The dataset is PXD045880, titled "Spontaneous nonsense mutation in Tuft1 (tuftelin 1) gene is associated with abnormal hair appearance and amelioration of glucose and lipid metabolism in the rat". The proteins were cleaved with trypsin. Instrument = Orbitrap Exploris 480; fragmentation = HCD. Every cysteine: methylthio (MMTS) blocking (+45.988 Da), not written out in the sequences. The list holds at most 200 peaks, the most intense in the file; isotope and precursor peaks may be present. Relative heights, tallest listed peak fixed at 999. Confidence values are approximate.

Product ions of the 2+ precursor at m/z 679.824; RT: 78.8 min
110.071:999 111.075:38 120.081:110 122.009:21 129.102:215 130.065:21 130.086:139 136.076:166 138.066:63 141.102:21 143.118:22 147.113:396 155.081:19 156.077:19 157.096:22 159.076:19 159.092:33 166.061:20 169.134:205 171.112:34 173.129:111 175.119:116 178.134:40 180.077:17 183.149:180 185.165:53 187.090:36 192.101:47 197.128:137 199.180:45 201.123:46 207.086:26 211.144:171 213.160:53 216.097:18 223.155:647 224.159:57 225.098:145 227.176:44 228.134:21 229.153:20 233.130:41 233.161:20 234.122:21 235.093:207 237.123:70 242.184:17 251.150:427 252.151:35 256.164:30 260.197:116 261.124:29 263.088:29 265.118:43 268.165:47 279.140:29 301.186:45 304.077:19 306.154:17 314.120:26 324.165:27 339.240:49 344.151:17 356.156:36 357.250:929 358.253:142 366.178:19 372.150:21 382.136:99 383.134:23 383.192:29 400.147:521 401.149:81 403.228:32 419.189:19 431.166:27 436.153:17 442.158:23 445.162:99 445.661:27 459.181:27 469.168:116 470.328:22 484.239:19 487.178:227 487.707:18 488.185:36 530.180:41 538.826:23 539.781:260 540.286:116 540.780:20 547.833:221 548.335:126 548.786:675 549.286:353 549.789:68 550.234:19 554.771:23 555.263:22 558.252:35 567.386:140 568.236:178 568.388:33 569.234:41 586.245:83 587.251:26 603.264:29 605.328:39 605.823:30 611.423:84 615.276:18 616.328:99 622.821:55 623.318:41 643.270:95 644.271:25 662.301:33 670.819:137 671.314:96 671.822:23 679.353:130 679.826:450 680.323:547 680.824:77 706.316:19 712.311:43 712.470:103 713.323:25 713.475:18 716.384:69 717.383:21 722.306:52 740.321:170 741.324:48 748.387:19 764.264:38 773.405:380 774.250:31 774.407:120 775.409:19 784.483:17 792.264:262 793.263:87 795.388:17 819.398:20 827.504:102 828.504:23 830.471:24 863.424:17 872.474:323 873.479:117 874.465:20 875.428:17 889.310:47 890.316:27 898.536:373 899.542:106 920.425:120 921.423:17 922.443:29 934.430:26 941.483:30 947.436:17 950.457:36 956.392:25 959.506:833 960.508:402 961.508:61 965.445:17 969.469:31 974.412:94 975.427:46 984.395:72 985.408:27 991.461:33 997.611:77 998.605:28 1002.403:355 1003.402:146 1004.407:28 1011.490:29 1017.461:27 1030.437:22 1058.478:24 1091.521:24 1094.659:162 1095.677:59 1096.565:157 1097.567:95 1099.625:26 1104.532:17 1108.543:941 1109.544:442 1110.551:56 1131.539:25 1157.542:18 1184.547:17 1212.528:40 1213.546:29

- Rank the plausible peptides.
  CLHSVGCPLPLK, probability 99%

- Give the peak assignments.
  H immonium = 110.071 | y3+ = 357.250 | y9+ = 959.506 | y10++ = 548.786 | internal-LH-CO = 223.155 | prec++ M+1 = 680.323 | b3+ = 400.147 | prec++ = 679.826 | internal-LH = 251.150 | y9+ M+1 = 960.508 | y1+ = 147.113 | y7+ = 773.405 | b9+ = 1002.403 | y10++ M+1 = 549.286 | y8+ = 872.474 | b7+ = 792.264 | y10-H2O++ = 539.781 | b4+ = 487.178 | y1-H2O+ = 129.102 | a2+ = 235.093 | internal-PL-CO = 183.149 | b5-H2O+ = 568.236 | internal-PL = 211.144 | y10+ = 1096.565 | b9+ M+1 = 1003.402 | internal-HS = 225.098 | y3+ M+1 = 358.253 | y5+ = 567.386 | y1-NH3+ = 130.086 | prec-H2O++ = 670.819 | y7+ M+1 = 774.407 | y8+ M+1 = 873.479 | b4-H2O+ = 469.168 | y2+ = 260.197 | y10-H2O++ M+1 = 540.286 | b8++ = 445.162 | b3-H2O+ = 382.136 | y10+ M+1 = 1097.567 | b6+ = 643.270 | a9+ = 974.412 | b7+ M+1 = 793.263 | b5+ = 586.245 | b3+ M+1 = 401.149 | prec++ M+2 = 680.824 | b9-H2O+ = 984.395 | y6+ = 716.384 | y10++ M+2 = 549.789 | y9+ M+2 = 961.508 | internal-LH-CO M+1 = 224.159 | y3-H2O+ = 339.240 | b5-H2O+ M+1 = 569.234 | y11++ = 605.328 | H immonium M+1 = 111.075 | b4+ M+1 = 488.185 | internal-LH M+1 = 252.151 | a5+ = 558.252 | y5+ M+1 = 568.388 | b7-H2O+ = 774.250 | b2+ = 263.088 | b9+ M+2 = 1004.407 | internal-HSV = 324.165 | a4+ = 459.181 | b8++ M+1 = 445.661 | b5+ M+1 = 587.251 | internal-HS-H2O = 207.086 | b6+ M+1 = 644.271 | y4+ = 470.328 | internal-VG = 157.096 | a1+ = 122.009 | y6+ M+1 = 717.383 | a3+ = 372.150 | y7+ M+2 = 775.409 | internal-GCP = 304.077 | b10++ = 550.234 | a6+ = 615.276 | b8-H2O++ = 436.153 | internal-HSV-H2O = 306.154
Probably co-isolated: YTPVADTPILIR, charge 2, m/z 679.89; its peaks: y1+ = 175.119 | b2+ = 265.118 | y5+ = 611.423 | y6+ = 712.470 | y7+ = 827.504 | y8+ = 898.536 | y9+ = 997.611 | y10+ = 1094.659